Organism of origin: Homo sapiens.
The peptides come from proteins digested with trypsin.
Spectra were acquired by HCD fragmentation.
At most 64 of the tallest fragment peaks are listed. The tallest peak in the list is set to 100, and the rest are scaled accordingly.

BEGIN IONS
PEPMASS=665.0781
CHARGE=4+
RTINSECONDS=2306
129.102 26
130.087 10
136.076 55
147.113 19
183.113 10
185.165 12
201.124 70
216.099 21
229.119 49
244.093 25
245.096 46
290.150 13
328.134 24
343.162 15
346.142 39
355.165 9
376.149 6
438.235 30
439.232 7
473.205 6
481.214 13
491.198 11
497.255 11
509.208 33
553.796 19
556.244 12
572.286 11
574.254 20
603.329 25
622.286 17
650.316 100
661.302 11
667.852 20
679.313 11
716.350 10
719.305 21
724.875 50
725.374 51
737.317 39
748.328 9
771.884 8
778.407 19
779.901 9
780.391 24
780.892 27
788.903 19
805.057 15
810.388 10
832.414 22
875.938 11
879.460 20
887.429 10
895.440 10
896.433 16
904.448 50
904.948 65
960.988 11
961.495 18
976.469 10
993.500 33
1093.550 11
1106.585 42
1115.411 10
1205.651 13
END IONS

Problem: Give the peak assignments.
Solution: 147.113 = y1 +K, 438.235 = y3 +YQ, 650.316 = y5 +PD, 778.407 = y6 +K, 879.460 = y7 +T, 993.500 = y8 +N, 497.255 = y8^2, 1106.585 = y9 +L, 553.796 = y9^2, 1205.651 = y10 +V, 603.329 = y10^2, 667.852 = y11^2 +E, 724.875 = y12^2 +N, 788.903 = y13^2 +Q, 832.414 = y14^2 +S, 875.938 = y15^2 +S, 904.448 = y16^2 +G, 960.988 = y17^2 +L, 810.388 = y21^3, 229.119 = b2 +VE, 473.205 = b4 +PM[+15.9949], 574.254 = b5 +T, 737.317 = b6 +Y, 129.102 = y1-H2O, 130.087 = y1-NH3, 976.469 = y8-NH3, 779.901 = y13-H2O^2, 780.391 = y13-NH3^2, 895.440 = y16-H2O^2, 556.244 = b5-H2O, 719.305 = b6-H2O, 201.124 = a2, 216.099 = int. SQ, 244.093 = int. NE, 245.096 = int. PM[+15.9949], 328.134 = int. PM[+15.9949]T-H2O, 343.162 = int. NEV, 346.142 = int. PM[+15.9949]T, 376.149 = int. PDY, 509.208 = int. PM[+15.9949]TY, 679.313 = int. PM[+15.9949]TYLG, 136.076 = Imm-Y, 725.374 = y12^2 13C, 780.892 = y13-NH3^2 13C, 904.948 = y16^2 13C, 961.495 = y17^2 13C

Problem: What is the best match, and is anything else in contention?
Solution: VEPM[+15.9949]TYLGSSQNEVLNTKPDYQK
ID confidence: high

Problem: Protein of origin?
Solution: Kinetochore-associated protein DSN1 homolog (DSN1, Q9H410), residues 254 to 276.

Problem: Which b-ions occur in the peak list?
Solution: b2, b4, b5 and b6.

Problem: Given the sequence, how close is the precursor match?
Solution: The theoretical value, m/z 665.0745, yields a relative error of +5.4 ppm.

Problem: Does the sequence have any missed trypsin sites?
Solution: None.